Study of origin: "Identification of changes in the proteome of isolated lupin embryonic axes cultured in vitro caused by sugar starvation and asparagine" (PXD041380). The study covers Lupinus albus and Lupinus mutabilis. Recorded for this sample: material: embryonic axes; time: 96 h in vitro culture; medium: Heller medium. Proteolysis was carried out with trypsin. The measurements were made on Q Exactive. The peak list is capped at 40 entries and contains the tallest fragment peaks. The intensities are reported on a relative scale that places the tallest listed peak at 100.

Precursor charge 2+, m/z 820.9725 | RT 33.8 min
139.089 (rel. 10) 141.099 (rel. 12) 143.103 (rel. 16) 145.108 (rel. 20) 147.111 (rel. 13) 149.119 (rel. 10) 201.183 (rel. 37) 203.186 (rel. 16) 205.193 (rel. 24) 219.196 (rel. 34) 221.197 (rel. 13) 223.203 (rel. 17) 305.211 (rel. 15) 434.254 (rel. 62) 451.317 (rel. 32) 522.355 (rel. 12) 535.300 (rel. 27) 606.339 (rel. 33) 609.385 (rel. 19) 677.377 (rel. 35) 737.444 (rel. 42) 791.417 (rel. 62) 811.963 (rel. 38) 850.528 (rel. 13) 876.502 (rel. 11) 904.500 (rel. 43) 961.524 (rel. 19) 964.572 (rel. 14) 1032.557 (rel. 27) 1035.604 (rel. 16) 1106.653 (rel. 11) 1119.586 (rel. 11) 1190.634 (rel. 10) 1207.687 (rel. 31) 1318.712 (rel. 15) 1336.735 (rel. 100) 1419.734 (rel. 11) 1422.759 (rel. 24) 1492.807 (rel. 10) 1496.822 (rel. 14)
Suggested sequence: (itraq8)-ETAANIGASAK(itraq8)
Chance of being right: 0.99
Formula: C56[13C]14H121N19[15N]2O23; Calculated mass: 1639.9355 Da; Mass error: -3.1 ppm; Cleavages seen: 10 of 10; Precursor neutral mass: 1639.930 Da; Residues whose order the peaks leave open: none
Fragment matches:
y1 451.317
y2 522.355
y3 609.385
y5 737.444
y6 850.528
y7 964.572
y8 1035.604
y9 1106.653
y10 1207.687
b1 434.254
b2 535.300
b3 606.339
b4 677.377
b5 791.417
b6 904.500
b7 961.524
b8 1032.557
b9 1119.586
b10 1190.634
a6 876.502
precursor-H2O 2+ 811.963
whole tag 305.211